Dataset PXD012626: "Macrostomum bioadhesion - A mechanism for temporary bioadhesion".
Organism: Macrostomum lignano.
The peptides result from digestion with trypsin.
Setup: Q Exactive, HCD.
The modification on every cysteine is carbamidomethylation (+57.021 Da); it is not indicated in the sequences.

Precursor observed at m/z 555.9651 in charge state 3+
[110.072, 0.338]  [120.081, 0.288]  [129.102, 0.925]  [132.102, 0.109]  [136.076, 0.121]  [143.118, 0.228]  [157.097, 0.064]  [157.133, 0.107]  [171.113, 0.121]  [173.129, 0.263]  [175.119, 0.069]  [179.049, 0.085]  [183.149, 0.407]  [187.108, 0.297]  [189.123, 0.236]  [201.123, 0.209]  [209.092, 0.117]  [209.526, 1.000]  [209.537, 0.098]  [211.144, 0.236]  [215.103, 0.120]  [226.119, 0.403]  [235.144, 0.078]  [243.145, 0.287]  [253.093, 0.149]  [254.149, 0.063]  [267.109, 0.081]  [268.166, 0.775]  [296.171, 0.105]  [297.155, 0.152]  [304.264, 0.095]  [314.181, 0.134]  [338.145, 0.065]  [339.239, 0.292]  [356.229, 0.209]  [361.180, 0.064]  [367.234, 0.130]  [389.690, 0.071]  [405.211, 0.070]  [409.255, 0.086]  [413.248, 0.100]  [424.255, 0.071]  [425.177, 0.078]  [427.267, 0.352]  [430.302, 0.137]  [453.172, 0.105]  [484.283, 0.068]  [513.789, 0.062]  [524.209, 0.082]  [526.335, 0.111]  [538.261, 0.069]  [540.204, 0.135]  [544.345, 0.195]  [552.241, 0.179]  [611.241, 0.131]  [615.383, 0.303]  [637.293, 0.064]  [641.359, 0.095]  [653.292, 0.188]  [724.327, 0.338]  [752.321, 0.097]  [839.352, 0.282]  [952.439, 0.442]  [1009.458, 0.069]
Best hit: LSAEHDALDVANKIGI (very high)
PTMs: none; Formula: C72H120N20O25; Calculated mass: 1664.8733 Da; Precursor error: +0.1 ppm; Cleavages seen: 10 of 15; Termini: one end was not made by the enzyme; Order not fixed by the main ion series: L1-S2, A3-H5, L8-D9, K13-I14
Ions assigned:
Imm-H	110.072
y1	132.102
y2-H2O	171.113
a2	173.129
y2	189.123
b2	201.123
b3-H2O	254.149
int. ANK	314.181
int. AEH	338.145
int. NKI	356.229
int. VANK	413.248
int. SAEH	425.177
int. ANKI	427.267
y4	430.302
int. AEHD	453.172
b5	538.261
y5	544.345
y6	615.383
b6	653.292
b7	724.327
b9	952.439